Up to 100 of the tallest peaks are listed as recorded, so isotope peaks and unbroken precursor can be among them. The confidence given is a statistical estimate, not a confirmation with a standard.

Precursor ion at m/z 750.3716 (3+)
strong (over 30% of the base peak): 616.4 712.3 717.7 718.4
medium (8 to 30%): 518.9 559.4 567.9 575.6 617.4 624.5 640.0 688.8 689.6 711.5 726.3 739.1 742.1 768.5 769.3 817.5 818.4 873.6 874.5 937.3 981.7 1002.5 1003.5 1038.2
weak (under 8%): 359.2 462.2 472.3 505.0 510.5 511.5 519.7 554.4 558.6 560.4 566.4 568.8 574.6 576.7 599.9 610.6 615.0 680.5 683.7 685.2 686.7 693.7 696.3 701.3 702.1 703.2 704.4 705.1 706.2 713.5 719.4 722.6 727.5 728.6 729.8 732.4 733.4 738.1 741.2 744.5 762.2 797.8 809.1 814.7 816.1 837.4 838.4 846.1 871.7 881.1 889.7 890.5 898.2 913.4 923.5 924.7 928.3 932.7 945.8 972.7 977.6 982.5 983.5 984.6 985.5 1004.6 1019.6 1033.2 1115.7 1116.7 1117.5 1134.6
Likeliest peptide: PAQS[+79.9663]ASRENLLEEQGSIALR (prob. 70%); PAQSAS[+79.9663]RENLLEEQGSIALR (prob. 25%)
Localization is not certain.
Annotation for the leading candidate:
| m/z | ion |
|---|---|
| 359.2 | y3 |
| 472.3 | y4 |
| 518.9 | b10-98^2 |
| 559.4 | y5 |
| 560.4 | y5+i |
| 567.9 | b10^2 |
| 575.6 | b11-98^2 |
| 616.4 | y6 |
| 617.4 | y6+i |
| 624.5 | b11^2 |
| 640.0 | b12-98^2 |
| 688.8 | b12^2 |
| 704.4 | b13-98^2 |
| 712.3 | y19-18^3 |
| 717.7 | prec-98^3 |
| 768.5 | b14-98^2 |
| 817.5 | b14^2 |
| 873.6 | y8 |
| 874.5 | y8+i |
| 923.5 | b9-98 |
| 924.7 | b9-98+i |
| 932.7 | b18-98^2 |
| 981.7 | b18^2 |
| 1002.5 | y9 |
| 1003.5 | y9+i |
| 1038.2 | b19^2 |
| 1115.7 | y10 |
| 1134.6 | b10 |

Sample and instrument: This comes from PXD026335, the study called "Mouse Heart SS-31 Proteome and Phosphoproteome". Sample origin: Mus musculus. Conditions of this sample: material: heart; extract: phosphopeptide enrichment (Fe-IMAC); method: LTQ Orbitrap Velos, CID ion trap MS/MS. The sample was digested using trypsin. Fragmentation was done with CID. Fragment tolerance: 0.5 m/z.